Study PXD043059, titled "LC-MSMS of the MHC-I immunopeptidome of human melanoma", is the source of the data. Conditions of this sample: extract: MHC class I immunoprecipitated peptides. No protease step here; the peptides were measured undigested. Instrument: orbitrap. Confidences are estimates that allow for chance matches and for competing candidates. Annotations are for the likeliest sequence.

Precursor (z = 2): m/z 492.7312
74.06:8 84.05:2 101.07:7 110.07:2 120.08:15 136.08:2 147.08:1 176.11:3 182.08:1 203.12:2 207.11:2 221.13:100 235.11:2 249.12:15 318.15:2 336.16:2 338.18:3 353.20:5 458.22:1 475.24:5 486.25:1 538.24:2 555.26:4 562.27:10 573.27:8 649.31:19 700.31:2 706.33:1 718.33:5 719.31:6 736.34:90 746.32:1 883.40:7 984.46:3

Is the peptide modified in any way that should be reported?
No modification to report.

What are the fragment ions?
182.08: y1, 338.18: y2, 475.24: y3, 562.27: y4, 649.31: y5, 736.34: y6, 883.40: y7, 249.12: b2, 336.16: b3, 458.22: y3-NH3, 718.33: y6-H2O, 719.31: y6-NH3, 318.15: b3-H2O, 74.06: a1, 221.13: a2, 984.46: parent, 207.11: FS-CO internal, 235.11: FS internal, 110.07: immonium H, 120.08: immonium F, 136.08: immonium Y

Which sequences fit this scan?
TFSSSHRY
Chance of being right: 99%

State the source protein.
Protein transport protein Sec31A (SEC31A, O94979), residues 62 to 69.

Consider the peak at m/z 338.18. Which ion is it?
At m/z 338.18 the ion is y2, which denotes the last 2 residues (RY), charge 1+.